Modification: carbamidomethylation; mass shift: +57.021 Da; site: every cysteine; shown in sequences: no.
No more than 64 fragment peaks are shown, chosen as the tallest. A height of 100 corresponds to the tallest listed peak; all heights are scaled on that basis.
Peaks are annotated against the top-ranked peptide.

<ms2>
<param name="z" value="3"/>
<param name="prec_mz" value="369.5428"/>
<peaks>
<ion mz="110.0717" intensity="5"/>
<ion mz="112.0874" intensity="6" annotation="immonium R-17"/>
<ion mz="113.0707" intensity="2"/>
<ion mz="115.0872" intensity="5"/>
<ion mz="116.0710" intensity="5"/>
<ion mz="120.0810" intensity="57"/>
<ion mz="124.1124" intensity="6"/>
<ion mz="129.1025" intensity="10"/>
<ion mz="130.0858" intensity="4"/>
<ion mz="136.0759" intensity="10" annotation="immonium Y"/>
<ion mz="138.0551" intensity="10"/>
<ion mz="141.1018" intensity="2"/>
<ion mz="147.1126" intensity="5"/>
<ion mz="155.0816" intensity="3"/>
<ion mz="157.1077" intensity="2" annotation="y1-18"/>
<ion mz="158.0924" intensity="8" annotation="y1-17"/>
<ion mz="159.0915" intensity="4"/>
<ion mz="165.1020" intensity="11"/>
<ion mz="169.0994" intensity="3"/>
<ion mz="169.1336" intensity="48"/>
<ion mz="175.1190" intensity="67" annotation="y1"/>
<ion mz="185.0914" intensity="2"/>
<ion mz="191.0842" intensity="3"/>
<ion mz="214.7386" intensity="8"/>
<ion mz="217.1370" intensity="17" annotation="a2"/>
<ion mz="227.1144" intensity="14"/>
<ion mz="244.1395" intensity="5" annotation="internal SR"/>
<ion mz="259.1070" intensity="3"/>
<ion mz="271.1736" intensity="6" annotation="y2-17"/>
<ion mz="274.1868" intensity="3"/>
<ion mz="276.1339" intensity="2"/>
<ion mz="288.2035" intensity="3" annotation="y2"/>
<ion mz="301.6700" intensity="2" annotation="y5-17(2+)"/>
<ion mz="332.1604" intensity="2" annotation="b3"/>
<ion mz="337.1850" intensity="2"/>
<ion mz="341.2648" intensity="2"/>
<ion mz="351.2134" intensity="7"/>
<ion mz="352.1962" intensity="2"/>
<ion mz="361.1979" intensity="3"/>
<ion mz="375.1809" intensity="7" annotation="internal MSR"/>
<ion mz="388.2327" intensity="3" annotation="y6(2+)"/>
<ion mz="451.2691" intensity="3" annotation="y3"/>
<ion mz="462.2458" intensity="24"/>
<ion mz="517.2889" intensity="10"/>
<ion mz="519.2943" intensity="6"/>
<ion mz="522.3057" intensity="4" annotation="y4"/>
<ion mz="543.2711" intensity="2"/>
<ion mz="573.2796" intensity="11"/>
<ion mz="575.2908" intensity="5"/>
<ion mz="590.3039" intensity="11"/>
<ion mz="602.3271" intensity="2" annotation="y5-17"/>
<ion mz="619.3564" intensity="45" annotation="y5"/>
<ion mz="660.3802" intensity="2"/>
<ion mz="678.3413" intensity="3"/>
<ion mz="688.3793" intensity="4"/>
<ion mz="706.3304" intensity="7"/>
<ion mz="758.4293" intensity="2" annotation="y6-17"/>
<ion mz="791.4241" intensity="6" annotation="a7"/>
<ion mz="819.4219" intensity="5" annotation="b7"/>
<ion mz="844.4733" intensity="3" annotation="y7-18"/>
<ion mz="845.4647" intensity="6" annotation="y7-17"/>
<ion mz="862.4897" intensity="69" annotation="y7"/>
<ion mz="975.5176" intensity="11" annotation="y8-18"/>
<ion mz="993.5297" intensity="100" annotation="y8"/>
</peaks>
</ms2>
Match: LMSRPAYLR
Confidence: firm, 99%
Next best: n/a
Mods: none | Mass error: -0.1 ppm | Explained intensity: 56% | Source protein: RNA helicase Mov10l1 (Mov10l1, Q99MV5) | Precursor neutral mass: 1105.607 Da

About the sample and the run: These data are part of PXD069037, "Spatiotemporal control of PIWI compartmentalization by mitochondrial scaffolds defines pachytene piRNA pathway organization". Material from Mus musculus was analysed. Experimental condition: material: testis; genotype: wild type; time: adult; extract: immunoprecipitate. Digestion protease: trypsin. Measured on Q Exactive. The peak lists were processed by MaxQuant, which moves fragments of known charge to their 1+ m/z.